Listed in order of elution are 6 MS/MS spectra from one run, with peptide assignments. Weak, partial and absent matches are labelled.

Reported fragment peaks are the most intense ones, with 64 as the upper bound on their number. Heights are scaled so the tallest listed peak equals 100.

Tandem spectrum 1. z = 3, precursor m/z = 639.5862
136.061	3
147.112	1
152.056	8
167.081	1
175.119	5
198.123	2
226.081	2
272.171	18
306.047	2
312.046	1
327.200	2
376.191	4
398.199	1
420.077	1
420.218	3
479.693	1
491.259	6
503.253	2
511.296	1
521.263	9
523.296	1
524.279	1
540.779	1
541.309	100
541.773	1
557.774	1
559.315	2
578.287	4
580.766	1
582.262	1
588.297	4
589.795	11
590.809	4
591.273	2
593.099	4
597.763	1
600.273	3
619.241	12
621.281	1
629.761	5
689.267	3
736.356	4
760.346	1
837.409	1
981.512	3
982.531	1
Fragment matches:
mz,ion
175.12,y1 +R
420.22,y4 +TSG
491.26,y5 +A
578.29,y6 +S
736.36,y8 +GT
837.41,y9 +T
600.27,b6-H3PO4
Best hit: S[Phospho]RTGSESS[Phospho]QTGTSATSGR
P(correct): 0.15
Next best: S[Phospho]RTGSES[Phospho]SQTGTSATSGR (confidence 0.15); SRTGS[Phospho]ES[Phospho]SQTGTSATSGR (confidence 0.15); SRTGS[Phospho]ESS[Phospho]QTGTSATSGR (confidence 0.15)
Measured neutral mass: 1915.737 Da

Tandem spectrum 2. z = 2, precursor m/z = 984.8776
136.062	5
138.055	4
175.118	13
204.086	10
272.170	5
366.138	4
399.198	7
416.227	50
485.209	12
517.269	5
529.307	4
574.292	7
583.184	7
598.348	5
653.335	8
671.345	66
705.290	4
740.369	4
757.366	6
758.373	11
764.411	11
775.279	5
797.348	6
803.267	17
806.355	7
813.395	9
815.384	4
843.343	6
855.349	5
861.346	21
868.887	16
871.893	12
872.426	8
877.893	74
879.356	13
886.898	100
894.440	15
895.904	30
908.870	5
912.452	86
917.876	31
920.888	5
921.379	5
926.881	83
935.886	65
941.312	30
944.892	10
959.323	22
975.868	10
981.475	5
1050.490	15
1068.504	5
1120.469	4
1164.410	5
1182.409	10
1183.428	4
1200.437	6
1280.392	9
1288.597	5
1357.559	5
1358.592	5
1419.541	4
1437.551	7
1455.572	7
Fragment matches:
mz,ion
175.12,y1 +R
416.23,y4 +PGS
517.27,y5 +T
574.29,y6 +G
671.35,y7 +P
758.37,y8 +S
912.45,y10 +PG
583.18,b5
803.27,b7 +GY
399.20,y4-NH3
653.34,y7-H2O
740.37,y8-H2O
894.44,y10-H2O
981.48,y11-H3PO4
1068.50,y12-H3PO4
1288.60,y14-H3PO4
806.36,y16-H3PO4^2
485.21,b5-H3PO4
705.29,b7-H3PO4
959.32,b9-H3PO4
1200.44,b12-H3PO4
1280.39,b12-H2O
775.28,a7
935.89,parent-H3PO4^2
975.87,parent-H2O^2
Best hit: SGDRS[Phospho]GYSS[Phospho]PGSPGTPGSR
P(correct): 0.90
Next best: none close
Elemental formula: C72H115N25O36P2 | Precursor error: -0.3 ppm | From protein: Microtubule-associated protein tau (MAPT, P57786) | Organism: Macaca mulatta | Measured neutral mass: 1967.741 Da

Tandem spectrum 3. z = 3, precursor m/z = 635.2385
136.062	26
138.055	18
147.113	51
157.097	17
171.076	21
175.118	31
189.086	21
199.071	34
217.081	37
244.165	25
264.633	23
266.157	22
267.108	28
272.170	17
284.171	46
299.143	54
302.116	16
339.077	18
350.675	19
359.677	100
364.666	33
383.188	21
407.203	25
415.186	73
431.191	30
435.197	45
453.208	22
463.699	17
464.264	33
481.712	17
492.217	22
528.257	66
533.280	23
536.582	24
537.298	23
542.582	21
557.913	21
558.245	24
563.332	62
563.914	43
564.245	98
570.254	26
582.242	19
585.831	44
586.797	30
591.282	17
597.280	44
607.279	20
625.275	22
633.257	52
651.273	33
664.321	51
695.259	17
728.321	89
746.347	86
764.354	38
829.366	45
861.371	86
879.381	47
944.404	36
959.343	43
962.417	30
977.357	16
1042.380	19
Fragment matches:
mz,ion
147.11,y1 +K
284.17,y2 +H
528.26,y4 +PM[Oxidation]
264.63,y4^2
695.26,y5 +S[Phospho]
1042.38,y8 +DTM
217.08,b2 +ES
453.21,b4 +VH
582.24,b5 +E
977.36,b8 +S[Phospho]ID
597.28,y5-H3PO4
299.14,y5-H3PO4^2
728.32,y6-H3PO4
364.67,y6-H3PO4^2
829.37,y7-H3PO4
415.19,y7-H3PO4^2
944.40,y8-H3PO4
199.07,b2-H2O
435.20,b4-H2O
564.25,b5-H2O
651.27,b6-H3PO4
764.35,b7-H3PO4
879.38,b8-H3PO4
959.34,b8-H2O
189.09,a2
267.11,internal HE
Best hit: ESVHES[Phospho]IDTMS[Phospho]PM[Oxidation]HK
P(correct): 0.98
Next best: none close
Elemental formula: C71H116N20O33P2S2 | Precursor error: +0.3 ppm | Measured neutral mass: 1902.694 Da

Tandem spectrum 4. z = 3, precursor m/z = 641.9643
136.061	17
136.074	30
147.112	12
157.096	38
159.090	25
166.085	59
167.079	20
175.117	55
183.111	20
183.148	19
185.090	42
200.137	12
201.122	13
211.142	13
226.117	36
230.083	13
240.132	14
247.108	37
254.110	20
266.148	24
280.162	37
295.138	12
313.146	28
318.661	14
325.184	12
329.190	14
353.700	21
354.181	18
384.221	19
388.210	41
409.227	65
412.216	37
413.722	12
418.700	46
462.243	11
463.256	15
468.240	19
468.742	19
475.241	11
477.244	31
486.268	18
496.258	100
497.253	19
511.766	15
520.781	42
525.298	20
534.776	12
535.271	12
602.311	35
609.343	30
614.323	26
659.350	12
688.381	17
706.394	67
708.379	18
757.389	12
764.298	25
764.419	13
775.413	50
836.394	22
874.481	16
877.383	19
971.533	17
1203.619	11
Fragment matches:
mz,ion
175.12,y1 +R
409.23,y3 +PH
496.26,y4 +S
609.34,y5 +L
706.39,y6 +P
353.70,y6^2
185.09,b2 +SP
313.15,b3 +Q
412.22,b4 +V
525.30,b5 +L
688.38,y6-H2O
775.41,y7-H3PO4
388.21,y7-H3PO4^2
874.48,y8-H3PO4
971.53,y9-H3PO4
486.27,y9-H3PO4^2
167.08,b2-H2O
295.14,b3-H2O
157.10,a2
384.22,a4
183.11,internal LS-H2O
183.15,internal PL-CO
201.12,internal LS
211.14,internal PL
226.12,internal PQ
325.18,internal PQV
136.07,imm. Y
Best hit: SPQVLYS[Phospho]PVS[Phospho]PLSPHR
P(correct): 0.95
Next best: none close
Elemental formula: C80H128N22O29P2 | Precursor error: +0.9 ppm | Measured neutral mass: 1922.871 Da

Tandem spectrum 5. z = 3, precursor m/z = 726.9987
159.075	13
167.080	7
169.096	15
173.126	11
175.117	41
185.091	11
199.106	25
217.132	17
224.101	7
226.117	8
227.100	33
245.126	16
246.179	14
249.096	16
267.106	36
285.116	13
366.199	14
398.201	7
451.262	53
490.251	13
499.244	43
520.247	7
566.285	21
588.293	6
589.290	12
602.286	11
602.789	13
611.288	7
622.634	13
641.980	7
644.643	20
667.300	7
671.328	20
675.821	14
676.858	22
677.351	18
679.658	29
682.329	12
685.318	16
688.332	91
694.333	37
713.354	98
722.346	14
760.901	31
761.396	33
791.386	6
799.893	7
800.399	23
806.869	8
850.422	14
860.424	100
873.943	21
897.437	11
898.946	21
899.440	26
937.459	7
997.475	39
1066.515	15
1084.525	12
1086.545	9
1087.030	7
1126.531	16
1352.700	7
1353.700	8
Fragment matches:
mz,ion
175.12,y1 +R
451.26,y3 +LY
566.29,y4 +D
713.35,y5 +F
860.42,y6 +F
997.48,y7 +H
499.24,y7^2
1126.53,y8 +E
671.33,y10^2 +SK
799.89,y12^2 +KE
850.42,y13^2 +T
898.95,y14^2 +P
791.39,y12-NH3^2
285.12,b4-H3PO4
1084.53,b11-H3PO4
611.29,b12-H3PO4^2
694.33,parent-H3PO4^3
159.08,internal GT
199.11,internal PT
249.10,internal EH-H2O
267.11,internal EH
899.44,y14^2 13C
Best hit: GGTS[Phospho]PTKESKEHFFDLYR
P(correct): 0.85
Next best: GGT[Phospho]SPTKESKEHFFDLYR (confidence 0.10)
Elemental formula: C94H140N25O33P | Precursor error: -1.8 ppm | Measured neutral mass: 2177.974 Da

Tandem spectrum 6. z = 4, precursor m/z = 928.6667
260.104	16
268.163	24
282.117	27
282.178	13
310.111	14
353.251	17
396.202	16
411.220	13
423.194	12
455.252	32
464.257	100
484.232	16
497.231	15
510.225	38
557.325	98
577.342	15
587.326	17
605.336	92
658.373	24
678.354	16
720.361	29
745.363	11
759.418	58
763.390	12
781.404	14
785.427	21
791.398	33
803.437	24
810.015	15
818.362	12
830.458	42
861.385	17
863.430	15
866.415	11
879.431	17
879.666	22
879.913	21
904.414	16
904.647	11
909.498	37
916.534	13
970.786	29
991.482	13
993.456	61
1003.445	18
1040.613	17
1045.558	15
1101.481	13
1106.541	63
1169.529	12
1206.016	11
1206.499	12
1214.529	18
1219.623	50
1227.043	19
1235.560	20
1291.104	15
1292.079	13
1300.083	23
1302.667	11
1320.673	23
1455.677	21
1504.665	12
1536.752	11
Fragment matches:
mz,ion
557.33,y5
658.37,y6 +T
759.42,y7 +T
830.46,y8 +A
464.26,y9^2 +P
310.11,b3 +GHD
423.19,b4 +L
510.23,b5 +S
720.36,b7 +PL
791.40,b8 +A
396.20,b8^2
993.46,b10 +SD
497.23,b10^2
1106.54,b11 +I
1219.62,b12 +L
1320.67,b13 +T
909.50,y9-H2O
455.25,y9-H2O^2
1302.67,b13-H2O
1206.02,b24-H3PO4^2
282.12,a3
282.18,internal PLA
411.22,internal PALE
Best hit: GHDLSPLASDILTNTS[Phospho]GSMDEGDDYLPATTPALEK
P(correct): 0.35
Next best: GHDLSPLASDILTNTSGS[Phospho]MDEGDDYLPATTPALEK (confidence 0.25); GHDLSPLASDILTNT[Phospho]SGSMDEGDDYLPATTPALEK (confidence 0.20); GHDLSPLASDILTNTSGSMDEGDDY[Phospho]LPATTPALEK (confidence 0.10)
Measured neutral mass: 3710.638 Da

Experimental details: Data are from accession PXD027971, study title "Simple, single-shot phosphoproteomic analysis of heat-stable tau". The study covers Macaca mulatta and Rattus norvegicus. The sample: material: dorsolateral prefrontal cortex; time: 25.3 years of age; age group: aged; extract: heat-stable fraction, TiO2 phosphopeptide enrichment. Proteins were cut into peptides with trypsin. Mass spectrometer: Q Exactive.